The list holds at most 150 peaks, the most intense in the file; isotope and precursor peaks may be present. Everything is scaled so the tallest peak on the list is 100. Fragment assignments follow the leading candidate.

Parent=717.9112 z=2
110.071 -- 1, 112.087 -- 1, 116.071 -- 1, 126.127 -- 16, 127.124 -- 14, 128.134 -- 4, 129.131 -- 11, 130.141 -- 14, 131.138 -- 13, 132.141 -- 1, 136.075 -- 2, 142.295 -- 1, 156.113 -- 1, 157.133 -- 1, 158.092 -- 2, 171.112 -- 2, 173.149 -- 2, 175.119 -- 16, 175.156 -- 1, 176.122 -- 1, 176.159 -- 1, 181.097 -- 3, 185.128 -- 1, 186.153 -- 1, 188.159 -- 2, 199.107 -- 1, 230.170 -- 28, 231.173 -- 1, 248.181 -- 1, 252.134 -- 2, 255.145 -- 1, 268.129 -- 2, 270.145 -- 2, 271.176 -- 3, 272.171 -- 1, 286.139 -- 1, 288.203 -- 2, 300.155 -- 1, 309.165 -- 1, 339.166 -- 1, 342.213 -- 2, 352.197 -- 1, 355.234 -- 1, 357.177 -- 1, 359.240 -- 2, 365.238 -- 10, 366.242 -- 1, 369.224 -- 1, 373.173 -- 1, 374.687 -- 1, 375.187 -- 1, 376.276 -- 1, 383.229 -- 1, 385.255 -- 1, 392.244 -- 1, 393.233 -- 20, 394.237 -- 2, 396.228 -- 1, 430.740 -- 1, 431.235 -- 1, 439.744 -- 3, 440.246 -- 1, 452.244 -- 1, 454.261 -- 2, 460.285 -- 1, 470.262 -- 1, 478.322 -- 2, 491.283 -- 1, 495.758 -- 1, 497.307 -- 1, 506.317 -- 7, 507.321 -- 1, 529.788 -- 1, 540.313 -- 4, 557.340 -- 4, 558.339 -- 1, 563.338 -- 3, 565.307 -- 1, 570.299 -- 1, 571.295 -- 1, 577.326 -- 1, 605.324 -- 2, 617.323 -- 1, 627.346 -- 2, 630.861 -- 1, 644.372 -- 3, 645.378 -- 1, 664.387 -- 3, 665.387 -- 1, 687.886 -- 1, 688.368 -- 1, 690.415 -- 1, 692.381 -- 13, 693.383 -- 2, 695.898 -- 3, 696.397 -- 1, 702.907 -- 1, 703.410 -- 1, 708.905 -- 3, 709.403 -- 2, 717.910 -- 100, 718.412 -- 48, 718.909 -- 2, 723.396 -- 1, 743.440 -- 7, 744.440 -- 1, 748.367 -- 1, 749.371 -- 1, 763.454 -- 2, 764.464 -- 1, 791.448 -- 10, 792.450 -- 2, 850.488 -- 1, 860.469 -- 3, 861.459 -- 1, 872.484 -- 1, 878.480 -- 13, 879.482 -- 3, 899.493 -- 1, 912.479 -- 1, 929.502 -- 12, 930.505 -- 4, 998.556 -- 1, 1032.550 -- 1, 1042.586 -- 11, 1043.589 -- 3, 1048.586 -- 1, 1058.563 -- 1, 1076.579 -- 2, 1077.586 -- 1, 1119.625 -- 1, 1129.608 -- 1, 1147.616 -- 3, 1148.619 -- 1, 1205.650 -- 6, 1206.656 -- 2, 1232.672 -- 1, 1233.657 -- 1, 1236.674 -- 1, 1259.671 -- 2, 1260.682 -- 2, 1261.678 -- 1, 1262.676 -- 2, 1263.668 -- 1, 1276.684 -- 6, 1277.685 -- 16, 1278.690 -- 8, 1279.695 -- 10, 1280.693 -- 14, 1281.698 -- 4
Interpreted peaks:
y1+ +R 175.119
y2+ +L 288.203
y3+ +A 359.240
y4+ +T 460.285
y5+ +P 557.340
y6+ +S 644.372
y7+ +V 743.440
y8+ +E 872.484
y9+ +G 929.502
y10+ +I 1042.586
b1+ +[+229.1629]-Y 393.233
b2+ +I 506.317
b3+ +G 563.338
b4+ +E 692.381
b5+ +V 791.448
b6+ +S 878.480
b8+ +PT 1076.579
b9+ +A 1147.616
y1-NH3+ 158.092
y2-NH3+ 271.176
y3-NH3+ 342.213
y5-NH3+ 540.313
y6-NH3+ 627.346
y9-NH3+ 912.479
b6-H2O+ 860.469
b8-H2O+ 1058.563
b9-H2O+ 1129.608
a1+ 365.238
a2+ 478.322
a4+ 664.387
a5+ 763.454
a6+ 850.488
a8+ 1048.586
a9+ 1119.625
parent-H2O++ 708.905
parent++ 717.910
int. AL-CO 157.133
int. IG 171.112
int. PT-H2O 181.097
int. AL 185.128
int. PT 199.107
int. PTA-H2O 252.134
int. GEV-H2O 268.129
int. PTA 270.145
int. GEV 286.139
int. IGE 300.155
int. SPTA 357.177
int. GEVS 373.173
int. PTAL 383.229
imm. R-NH3 112.087
imm. Y 136.075
tag ion 230.170
reporter ion 126.127
reporter ion 127.124
reporter ion 128.134
reporter ion 129.131
reporter ion 130.141
reporter ion 131.138
reporter ion isotope 132.141
y1+ isotope 176.122
tag ion isotope 231.173
a1+ isotope 366.242
b1+ isotope 394.237
b2+ isotope 507.321
y5+ isotope 558.339
y6+ isotope 645.378
a4+ isotope 665.387
b4+ isotope 693.383
parent-H2O++ isotope 709.403
parent++ isotope 718.412
parent++ 2nd isotope 718.909
y7+ isotope 744.440
a5+ isotope 764.464
b5+ isotope 792.450
b6+ isotope 879.482
y9+ isotope 930.505
y10+ isotope 1043.589
b8+ isotope 1077.586
b9+ isotope 1148.619
Candidate: [+229.1629]-YIGEVSPTALR (99%)
PTMs: a TMT 6/10/11-plex tag on the N-terminus
Precursor error: -0.2 ppm
Share of listed intensity explained: 79%
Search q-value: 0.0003
From protein: Solute carrier family 2, facilitated glucose transporter member 3 (Slc2a3, P32037)
Location: 141-151
Neutral mass: 1433.808 Da
Termini: one end was not made by the enzyme

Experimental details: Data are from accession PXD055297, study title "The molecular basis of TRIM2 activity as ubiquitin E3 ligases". Organisms in this study: Homo sapiens and Mus musculus. Sample conditions: method: TMT isobaric labelling, high pH reversed-phase fractionation, nanoLC-MS/MS DDA; fraction: fraction 11. The protein sample was treated with trypsin for digestion. Tandem mass spectra were obtained by HCD.